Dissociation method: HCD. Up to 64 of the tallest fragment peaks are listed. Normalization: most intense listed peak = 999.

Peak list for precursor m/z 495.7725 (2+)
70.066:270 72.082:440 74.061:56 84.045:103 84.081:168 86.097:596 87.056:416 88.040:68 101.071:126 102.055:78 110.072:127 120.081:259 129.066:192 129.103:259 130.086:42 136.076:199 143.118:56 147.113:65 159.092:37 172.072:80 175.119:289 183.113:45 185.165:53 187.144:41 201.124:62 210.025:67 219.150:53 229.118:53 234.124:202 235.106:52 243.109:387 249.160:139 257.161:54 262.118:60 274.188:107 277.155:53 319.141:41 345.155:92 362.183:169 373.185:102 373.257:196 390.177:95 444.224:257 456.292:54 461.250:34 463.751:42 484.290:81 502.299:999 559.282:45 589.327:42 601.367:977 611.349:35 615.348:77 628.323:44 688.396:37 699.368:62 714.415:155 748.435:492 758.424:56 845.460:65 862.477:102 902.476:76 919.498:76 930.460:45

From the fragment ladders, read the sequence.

Converting the precursor at m/z 495.7725 (2+) to neutral mass gives 989.530 Da.

Reading from the C-terminal end, the y series starts at water plus a proton (19.018):
y1 175.119: +156.101 = R
y2 274.188: +99.069 = V
y3 373.257: +99.069 = V
y4 502.299: +129.042 = E
y5 601.367: +99.068 = V
y6 748.435: +147.068 = F
y7 862.477: +114.042 = N
y8 919.498: +57.021 = G
Interval from the last y ion to the full peptide (MH+): 71.04 = A

Stepping through the b ions from the N-terminus, beginning from a proton (1.007):
b(n) 129.066: +128.059 = possibly Q, or A + G (order not shown)
b(n) 243.109: +114.043 = N
b(n) 390.177: +147.068 = F

Matched peptide: AGNFVEVVR. Calculated mass: 989.529 Da.

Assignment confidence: 99%
Fragment matches: {"y4": 502.299, "y5": 601.367, "y6": 748.435, "imm. V": 72.082, "imm. N": 87.056, "b3": 243.109, "y1": 175.119, "imm. F": 120.081, "internal-NF-CO": 234.124, "y3": 373.257, "b2": 129.066, "a4": 362.183, "a2": 101.071, "y2": 274.188, "imm. E-H2O": 84.045, "y7": 862.477, "b4": 390.177, "y4-H2O": 484.290, "internal-GN": 172.072, "imm. E": 102.055, "y8-NH3": 902.476, "y8": 919.498, "y7-NH3": 845.460, "internal-VE-CO": 201.124, "internal-NF": 262.118, "y2-NH3": 257.161, "internal-VE": 229.118, "internal-GNF": 319.141}